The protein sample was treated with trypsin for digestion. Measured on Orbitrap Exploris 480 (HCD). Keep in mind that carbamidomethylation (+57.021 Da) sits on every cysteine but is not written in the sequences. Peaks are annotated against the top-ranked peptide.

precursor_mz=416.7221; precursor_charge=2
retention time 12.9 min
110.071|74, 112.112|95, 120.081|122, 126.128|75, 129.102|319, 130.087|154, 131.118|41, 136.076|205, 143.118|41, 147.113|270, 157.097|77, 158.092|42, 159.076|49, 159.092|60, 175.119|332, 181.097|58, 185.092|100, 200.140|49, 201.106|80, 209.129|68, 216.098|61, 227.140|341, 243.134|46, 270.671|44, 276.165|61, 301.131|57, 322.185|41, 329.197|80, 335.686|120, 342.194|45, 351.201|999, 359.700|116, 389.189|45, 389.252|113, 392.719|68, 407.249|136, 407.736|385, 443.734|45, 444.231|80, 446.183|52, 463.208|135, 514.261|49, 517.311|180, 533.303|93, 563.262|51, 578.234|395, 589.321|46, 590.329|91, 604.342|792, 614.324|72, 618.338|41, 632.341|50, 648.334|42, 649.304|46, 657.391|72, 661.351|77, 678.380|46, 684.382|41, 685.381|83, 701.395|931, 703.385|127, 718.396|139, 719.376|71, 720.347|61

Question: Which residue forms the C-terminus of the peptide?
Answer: Arginine [R].

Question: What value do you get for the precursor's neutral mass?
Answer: 831.430 Da, obtained as 2 × (m/z − 1.00728).

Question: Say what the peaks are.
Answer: 175.119 (y1+); 276.165 (y2+); 389.252 (y3+); 517.311 (y4+); 604.342 (y5+); 701.395 (y6+); 351.201 (y6++); 158.092 (y1-NH3+); 342.194 (y6-H2O++); 201.106 (a2+)

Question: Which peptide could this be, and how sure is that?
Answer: MPSQITR, 99%